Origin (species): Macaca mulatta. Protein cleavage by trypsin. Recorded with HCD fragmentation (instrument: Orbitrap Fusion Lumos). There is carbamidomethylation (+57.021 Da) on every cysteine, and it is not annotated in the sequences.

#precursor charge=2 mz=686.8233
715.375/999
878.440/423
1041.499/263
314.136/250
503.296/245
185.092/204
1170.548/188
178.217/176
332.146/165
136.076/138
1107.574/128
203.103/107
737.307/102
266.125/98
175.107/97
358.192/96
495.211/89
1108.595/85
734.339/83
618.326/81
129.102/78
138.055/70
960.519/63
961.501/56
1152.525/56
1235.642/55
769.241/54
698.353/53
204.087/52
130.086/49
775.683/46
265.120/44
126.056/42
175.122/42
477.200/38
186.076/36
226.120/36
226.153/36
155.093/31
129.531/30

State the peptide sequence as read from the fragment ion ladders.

At charge 2+, a precursor m/z of 686.8233 gives a neutral mass of 1371.632 Da.

y series, C-terminal end first, starting from the mass of water plus a proton (19.018):
y1 175.122: +156.104 = R
y ion 503.296: +328.174 = a stretch that the mass alone does not identify
y ion 618.326: +115.030 = D
y ion 715.375: +97.049 = P
y ion 878.440: +163.065 = Y
y ion 1041.499: +163.059 = Y
y ion 1170.548: +129.049 = E
Subtracting the last y ion from MH+: 202.09 = a gap that may be A + M, or T + T (this step gives no order)

b series, read from the N-terminus, beginning at a proton (1.007):
b2 203.103: +202.096 = a gap that may be A + M, or T + T (this step gives no order)
b3 332.146: +129.043 = E
b4 495.211: +163.065 = Y

Together the steps give {202.096}EYYPD{328.174}R, with each open stretch written as its mass.

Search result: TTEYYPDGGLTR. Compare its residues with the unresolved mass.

TT accounts for the 202.096 gap (calc. 202.095).
GGLT accounts for the 328.174 gap (calc. 328.175).
Its calculated mass is 1371.631 Da, and the precursor gives 1371.632.

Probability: 0.99
Fragment ions:
136.076 → Y immonium
175.107 → a2
175.122 → y1
185.092 → b2-H2O
203.103 → b2
314.136 → b3-H2O
332.146 → b3
358.192 → y7²⁺
477.200 → b4-H2O
495.211 → b4
503.296 → y5
618.326 → y6
698.353 → y7-NH3
715.375 → y7
878.440 → y8
1041.499 → y9
1170.548 → y10